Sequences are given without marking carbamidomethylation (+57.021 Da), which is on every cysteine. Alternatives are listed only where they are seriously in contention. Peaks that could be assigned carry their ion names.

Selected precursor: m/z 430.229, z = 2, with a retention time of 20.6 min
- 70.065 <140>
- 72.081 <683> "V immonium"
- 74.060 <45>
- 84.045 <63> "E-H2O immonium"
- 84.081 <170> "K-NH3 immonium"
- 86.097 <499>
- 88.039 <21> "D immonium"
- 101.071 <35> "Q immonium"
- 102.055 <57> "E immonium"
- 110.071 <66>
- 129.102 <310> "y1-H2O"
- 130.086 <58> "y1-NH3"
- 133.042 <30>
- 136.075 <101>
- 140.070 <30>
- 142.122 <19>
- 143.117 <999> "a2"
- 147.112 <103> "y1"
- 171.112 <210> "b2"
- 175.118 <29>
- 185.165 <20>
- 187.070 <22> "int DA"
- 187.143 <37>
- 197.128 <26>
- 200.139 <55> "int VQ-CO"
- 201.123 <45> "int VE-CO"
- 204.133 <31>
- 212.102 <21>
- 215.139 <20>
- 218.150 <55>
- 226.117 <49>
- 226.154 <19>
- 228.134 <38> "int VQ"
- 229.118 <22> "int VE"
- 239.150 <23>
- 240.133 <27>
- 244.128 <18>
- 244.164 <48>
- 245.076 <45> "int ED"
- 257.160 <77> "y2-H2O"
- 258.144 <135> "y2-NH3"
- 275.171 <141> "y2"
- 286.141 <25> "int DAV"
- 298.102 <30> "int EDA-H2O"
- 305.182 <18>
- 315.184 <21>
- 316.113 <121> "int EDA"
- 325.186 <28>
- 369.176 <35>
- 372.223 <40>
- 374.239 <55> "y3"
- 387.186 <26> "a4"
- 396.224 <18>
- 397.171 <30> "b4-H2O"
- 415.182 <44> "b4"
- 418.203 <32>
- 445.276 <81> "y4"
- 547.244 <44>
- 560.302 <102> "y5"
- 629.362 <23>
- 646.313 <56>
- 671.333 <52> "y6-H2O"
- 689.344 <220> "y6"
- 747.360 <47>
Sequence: AVEDAVQK, probability 0.99
Molecular formula: C36H62N10O14 | Theoretical neutral mass: 858.4447 Da | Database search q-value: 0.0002 | Precursor neutral mass: 858.443 Da | Stretches of unproven order: A1-V2

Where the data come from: The sample was prepared from Mytilus edulis. Conditions of this sample: material: digestive gland mitochondria; extract: phosphoprotein enrichment; treatment: hypoxia-reoxygenation (10 min anoxia, 15 min reoxygenation). The digesting enzyme was trypsin. Recorded on Q Exactive.